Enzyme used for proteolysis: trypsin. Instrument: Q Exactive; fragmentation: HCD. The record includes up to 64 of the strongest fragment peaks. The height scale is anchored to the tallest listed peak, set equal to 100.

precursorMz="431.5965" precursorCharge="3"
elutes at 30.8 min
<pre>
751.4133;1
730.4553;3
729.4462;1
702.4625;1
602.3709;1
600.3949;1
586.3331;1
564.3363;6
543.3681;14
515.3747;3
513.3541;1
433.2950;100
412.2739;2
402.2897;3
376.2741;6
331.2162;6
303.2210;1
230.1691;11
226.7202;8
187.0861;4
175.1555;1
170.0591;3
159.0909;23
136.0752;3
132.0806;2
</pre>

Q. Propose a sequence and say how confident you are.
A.
* [TMT6plex]-TVIWMGK[TMT6plex] (99%)

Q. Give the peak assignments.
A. 376.27 y1, 433.30 y2, 564.34 y3, 331.22 b1, 543.37 b3, 729.45 b4, 412.27 b2-H2O, 303.22 a1, 402.29 a2, 515.37 a3, 159.09 imm. W, 230.17 intact tag

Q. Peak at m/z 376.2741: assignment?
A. The peak at m/z 376.2741 is assigned to y1, which represents the last residue (K), charge 1+.